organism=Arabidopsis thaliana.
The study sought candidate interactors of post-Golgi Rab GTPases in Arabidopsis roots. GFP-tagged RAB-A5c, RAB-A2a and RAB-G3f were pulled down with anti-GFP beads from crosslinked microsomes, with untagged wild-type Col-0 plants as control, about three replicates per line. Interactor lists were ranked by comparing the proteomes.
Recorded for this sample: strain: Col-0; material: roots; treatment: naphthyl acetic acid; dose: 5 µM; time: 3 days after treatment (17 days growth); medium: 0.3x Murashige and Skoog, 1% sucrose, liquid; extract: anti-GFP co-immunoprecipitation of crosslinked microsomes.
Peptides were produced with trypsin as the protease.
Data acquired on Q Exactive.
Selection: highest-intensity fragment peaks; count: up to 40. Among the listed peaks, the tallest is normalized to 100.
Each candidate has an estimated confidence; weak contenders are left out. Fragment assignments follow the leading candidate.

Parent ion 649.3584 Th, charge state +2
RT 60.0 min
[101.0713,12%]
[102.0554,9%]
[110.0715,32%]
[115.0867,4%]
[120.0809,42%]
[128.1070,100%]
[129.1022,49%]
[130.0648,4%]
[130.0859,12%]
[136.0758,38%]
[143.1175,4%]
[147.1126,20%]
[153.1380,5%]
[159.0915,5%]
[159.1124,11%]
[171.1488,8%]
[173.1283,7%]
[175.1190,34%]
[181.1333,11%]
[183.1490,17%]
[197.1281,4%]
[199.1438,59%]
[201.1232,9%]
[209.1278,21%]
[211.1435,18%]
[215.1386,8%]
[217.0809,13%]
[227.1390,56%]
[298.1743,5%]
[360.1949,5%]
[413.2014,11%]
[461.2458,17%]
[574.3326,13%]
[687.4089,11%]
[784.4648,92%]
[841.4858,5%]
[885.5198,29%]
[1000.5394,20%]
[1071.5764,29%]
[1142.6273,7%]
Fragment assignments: 101.0713: imm(Q), 128.1070: a(1)+, 175.1190: y(1)+, 183.1490: int(PL-CO), 197.1281: int(LT-H2O), 199.1438: a(2)+, 209.1278: b(2)-H2O+, 211.1435: int(PL), 215.1386: int(LT), 217.0809: int(DT), 227.1390: b(2)+, 298.1743: b(3)+, 360.1949: y(3)+, 413.2014: b(4)+, 461.2458: y(4)+, 574.3326: y(5)+, 687.4089: y(6)+, 784.4648: y(7)+, 885.5198: y(8)+, 1000.5394: y(9)+, 1071.5764: y(10)+, 1142.6273: y(11)+
Assignment: [Acetyl]-LAADTPLLTGQR [likely]
Precursor neutral mass: 1296.702 Da